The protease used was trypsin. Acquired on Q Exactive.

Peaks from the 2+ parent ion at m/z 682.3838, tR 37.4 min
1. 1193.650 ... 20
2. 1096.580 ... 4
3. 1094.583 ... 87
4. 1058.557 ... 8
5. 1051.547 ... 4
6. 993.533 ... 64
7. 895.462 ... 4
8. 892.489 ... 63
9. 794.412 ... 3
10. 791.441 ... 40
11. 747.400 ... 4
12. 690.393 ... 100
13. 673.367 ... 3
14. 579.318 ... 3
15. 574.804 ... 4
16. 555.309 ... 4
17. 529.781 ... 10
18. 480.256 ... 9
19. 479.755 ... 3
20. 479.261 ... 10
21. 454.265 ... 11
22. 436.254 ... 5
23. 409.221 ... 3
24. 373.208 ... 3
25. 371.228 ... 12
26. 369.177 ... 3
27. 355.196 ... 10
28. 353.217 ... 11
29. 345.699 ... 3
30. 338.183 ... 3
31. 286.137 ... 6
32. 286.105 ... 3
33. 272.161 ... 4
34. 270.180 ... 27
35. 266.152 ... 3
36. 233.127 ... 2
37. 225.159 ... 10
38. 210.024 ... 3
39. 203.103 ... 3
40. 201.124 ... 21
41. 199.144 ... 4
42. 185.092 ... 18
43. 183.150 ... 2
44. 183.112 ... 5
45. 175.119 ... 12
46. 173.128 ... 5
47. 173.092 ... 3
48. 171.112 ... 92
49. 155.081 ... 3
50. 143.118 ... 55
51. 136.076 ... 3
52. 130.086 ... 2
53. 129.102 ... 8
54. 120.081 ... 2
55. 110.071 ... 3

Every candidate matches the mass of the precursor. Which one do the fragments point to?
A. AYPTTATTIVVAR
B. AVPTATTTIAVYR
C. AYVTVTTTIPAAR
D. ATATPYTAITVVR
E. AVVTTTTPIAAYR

E = AVVTTTTPIAAYR. Matching b and y ions: 1 for A, 5 for B, 1 for C, 2 for D and 14 for E.

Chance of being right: 0.99
Marked peaks: immonium Y at 136.08 | a2 at 143.12 | b2 at 171.11 | int VT-CO at 173.13 | y1 at 175.12 | int VT-H2O at 183.11 | int TT-H2O at 185.09 | int VV at 199.14 | int VT at 201.12 | int TT at 203.10 | b3 at 270.18 | y2 at 338.18 | y6++ at 345.70 | b4-H2O at 353.22 | b4 at 371.23 | y3 at 409.22 | b5-H2O at 454.27 | y4 at 480.26 | b6-H2O at 555.31 | y6 at 690.39 | y7 at 791.44 | y8 at 892.49 | y9 at 993.53 | y10 at 1094.58 | y11 at 1193.65